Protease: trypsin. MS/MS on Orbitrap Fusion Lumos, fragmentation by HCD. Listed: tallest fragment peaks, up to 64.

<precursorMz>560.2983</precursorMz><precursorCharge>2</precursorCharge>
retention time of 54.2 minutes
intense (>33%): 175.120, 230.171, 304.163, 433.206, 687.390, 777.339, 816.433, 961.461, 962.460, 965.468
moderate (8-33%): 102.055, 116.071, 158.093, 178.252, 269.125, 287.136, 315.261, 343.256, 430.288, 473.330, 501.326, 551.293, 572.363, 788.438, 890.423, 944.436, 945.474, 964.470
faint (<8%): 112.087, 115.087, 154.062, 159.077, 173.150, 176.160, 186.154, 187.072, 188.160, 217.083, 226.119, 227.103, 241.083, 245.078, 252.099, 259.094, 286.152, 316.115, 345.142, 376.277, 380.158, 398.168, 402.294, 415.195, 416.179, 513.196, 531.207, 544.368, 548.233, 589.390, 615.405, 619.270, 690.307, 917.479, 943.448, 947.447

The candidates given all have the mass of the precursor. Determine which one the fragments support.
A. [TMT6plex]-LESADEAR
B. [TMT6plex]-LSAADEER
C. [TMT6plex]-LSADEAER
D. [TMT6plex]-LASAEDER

[TMT6plex]-LSAADEER, listed as B. Matched b and y ions per candidate: 4 for A, 14 for B, 10 for C and 10 for D.

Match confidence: 99%
Annotation:
175.120: y1
304.163: y2
433.206: y3
548.233: y4
619.270: y5
690.307: y6
777.339: y7
343.256: b1
430.288: b2
501.326: b3
572.363: b4
687.390: b5
816.433: b6
945.474: b7
158.093: y1-NH3
286.152: y2-H2O
287.136: y2-NH3
415.195: y3-H2O
416.179: y3-NH3
531.207: y4-NH3
315.261: a1
402.294: a2
473.330: a3
544.368: a4
788.438: a6
917.479: a7
551.293: prec-H2O²⁺
159.077: internal SA
187.072: internal AD
217.083: internal DE-CO
241.083: internal EE-H2O
245.078: internal DE
259.094: internal EE
316.115: internal ADE
345.142: internal SAAD
102.055: immonium E
112.087: immonium R-NH3
230.171: whole tag